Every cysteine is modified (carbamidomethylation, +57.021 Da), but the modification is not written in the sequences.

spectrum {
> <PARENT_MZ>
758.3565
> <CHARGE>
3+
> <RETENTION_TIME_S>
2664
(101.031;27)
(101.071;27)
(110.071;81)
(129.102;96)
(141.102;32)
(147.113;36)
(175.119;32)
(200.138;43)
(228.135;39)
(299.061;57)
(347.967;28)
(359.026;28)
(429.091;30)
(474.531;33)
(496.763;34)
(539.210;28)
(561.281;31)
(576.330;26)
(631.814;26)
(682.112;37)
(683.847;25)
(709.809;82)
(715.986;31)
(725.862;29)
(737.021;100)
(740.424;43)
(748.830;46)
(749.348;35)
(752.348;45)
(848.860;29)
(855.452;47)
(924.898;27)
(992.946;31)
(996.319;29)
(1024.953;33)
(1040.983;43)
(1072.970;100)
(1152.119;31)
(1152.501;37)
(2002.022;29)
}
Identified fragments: H immonium 110.071, y1-H2O 129.102, y1 147.113, b5++ 228.135, b10++ 496.763, b11++ 561.281, y12++ 709.809, parent-CH4SO+++ 737.021, parent-H2O+++ 752.348, b16++ 848.860, b9 855.452, b18-H2O++ 924.898, y20-CH4SO++ 1040.983, y20++ 1072.970, y10 1152.501
Top hit: KPAASDTAIHEDDDETVAM(ox)IK
Est. probability: 90%
Mods: oxidation on M19
Calculated mass: 2272.0529 Da
Matched intensity: 50%
Order not shown by the fragments: P2-S5, D6-I9, D12-T16, V17-I20

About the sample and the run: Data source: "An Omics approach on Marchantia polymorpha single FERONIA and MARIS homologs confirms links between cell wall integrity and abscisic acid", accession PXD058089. The sample originates from Marchantia polymorpha. Recorded for this sample: run type: fraction series; material: thallus with rhizoids; pooled conditions: Tak-1, Tak-2, Mpfer-1, Mpmri-1; extract: strong cation exchange fractionation; fraction: SCX fraction 6. Protease for the digest: trypsin. Precursors were fragmented using HCD; instrument: Q Exactive Plus.